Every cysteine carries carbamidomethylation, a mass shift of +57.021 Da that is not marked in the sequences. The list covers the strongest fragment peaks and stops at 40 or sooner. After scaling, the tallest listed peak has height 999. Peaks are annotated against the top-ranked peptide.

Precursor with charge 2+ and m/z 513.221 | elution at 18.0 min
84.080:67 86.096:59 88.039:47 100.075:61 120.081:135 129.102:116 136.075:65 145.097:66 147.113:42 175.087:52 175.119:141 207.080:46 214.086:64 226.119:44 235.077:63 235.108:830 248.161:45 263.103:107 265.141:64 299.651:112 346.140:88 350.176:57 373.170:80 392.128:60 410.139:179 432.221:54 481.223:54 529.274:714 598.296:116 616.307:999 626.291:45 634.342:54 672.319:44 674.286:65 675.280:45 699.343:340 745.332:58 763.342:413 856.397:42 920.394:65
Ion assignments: 175.119 is y1, 432.221 is y3, 529.274 is y4, 265.141 is y4++, 616.307 is y5, 763.342 is y6, 263.103 is b2, 410.139 is b3, 598.296 is y5-H2O, 299.651 is y5-H2O++, 699.343 is y6-CH4SO, 745.332 is y6-H2O, 373.170 is y6-H2O++, 346.140 is b3-CH4SO, 392.128 is b3-H2O, 88.039 is a1, 235.108 is a2, 481.223 is parent-CH4SO++, 207.080 is internal-M[Oxidation]S-CO, 226.119 is internal-PQ, 235.077 is internal-M[Oxidation]S, 120.081 is imm(F)
Best hit: DFM[Oxidation]SPQER (secure, 99%)
PTMs: oxidation on M3
Theoretical neutral mass: 1024.4284 Da
Explained intensity: 82%
Bonds covered: 5 of 7
From protein: Protein TIC 100 (KIW84_057159, A0A9D4X3G5)
Residues: 272-279
Protein's organism: Pisum sativum
Measured neutral mass: 1024.427 Da

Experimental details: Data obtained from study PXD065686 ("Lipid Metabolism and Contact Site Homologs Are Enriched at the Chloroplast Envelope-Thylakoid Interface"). Sample origin: Lathyrus oleraceus. Experimental condition: material: chloroplast membrane fraction; extract: sucrose gradient membrane fraction, in-gel tryptic digest. The peptides come from proteins digested with trypsin. Data acquired on Orbitrap Eclipse.